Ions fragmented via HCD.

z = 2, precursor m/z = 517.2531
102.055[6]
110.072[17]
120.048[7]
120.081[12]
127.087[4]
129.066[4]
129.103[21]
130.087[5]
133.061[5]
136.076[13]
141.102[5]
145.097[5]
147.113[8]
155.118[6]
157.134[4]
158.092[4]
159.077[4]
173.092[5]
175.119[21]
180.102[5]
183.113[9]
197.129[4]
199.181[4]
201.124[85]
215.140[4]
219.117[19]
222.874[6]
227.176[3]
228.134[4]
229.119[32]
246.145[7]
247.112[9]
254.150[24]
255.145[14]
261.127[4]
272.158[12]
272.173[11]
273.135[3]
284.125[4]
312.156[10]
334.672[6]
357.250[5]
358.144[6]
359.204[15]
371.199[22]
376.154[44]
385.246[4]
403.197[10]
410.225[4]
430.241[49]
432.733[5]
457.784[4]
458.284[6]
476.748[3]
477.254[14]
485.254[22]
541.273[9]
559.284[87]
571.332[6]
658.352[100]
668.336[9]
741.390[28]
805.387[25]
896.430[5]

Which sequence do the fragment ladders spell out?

The precursor ion (m/z 517.2531, charge 2+) has a neutral mass of 1032.492 Da.

y-ion series, C-terminus onward, starting at 19.018 (water plus a proton):
y1 175.119: +156.101 = R
y2 272.173: +97.054 = P
y3 359.204: +87.031 = S
y4 430.241: +71.037 = A
y5 559.284: +129.043 = E
y6 658.352: +99.068 = V
y7 805.387: +147.035 = M(+15.99)
From the last y ion to the whole peptide (MH+): 228.11 = perhaps D + L/I, or E + V, or M + P (order unknown)

Starting from a proton (1.007), the b series reads from the N-terminus:
b2 229.119: +228.112 = perhaps D + L/I, or E + V, or M + P (order unknown)
b3 376.154: +147.035 = M(+15.99)

From these steps alone: [gap 228.112]M(ox)VEASPR.

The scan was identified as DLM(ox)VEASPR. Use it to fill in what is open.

Gap 228.112 -> DL (228.111)
Whole peptide: calculated 1032.491 Da, measured 1032.492.

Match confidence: 99%
Labelled peaks: 175.119 -> y1+ | 272.173 -> y2+ | 359.204 -> y3+ | 430.241 -> y4+ | 559.284 -> y5+ | 658.352 -> y6+ | 805.387 -> y7+ | 403.197 -> y7++ | 229.119 -> b2+ | 376.154 -> b3+ | 158.092 -> y1-NH3+ | 255.145 -> y2-NH3+ | 541.273 -> y5-H2O+ | 741.390 -> y7-CH4SO+ | 371.199 -> y7-CH4SO++ | 312.156 -> b3-CH4SO+ | 358.144 -> b3-H2O+ | 201.124 -> a2+ | 485.254 -> precursor-CH4SO++ | 159.077 -> internal AS | 219.117 -> internal M(ox)V-CO | 247.112 -> internal M(ox)V | 261.127 -> internal LM(ox) | 102.055 -> imm. E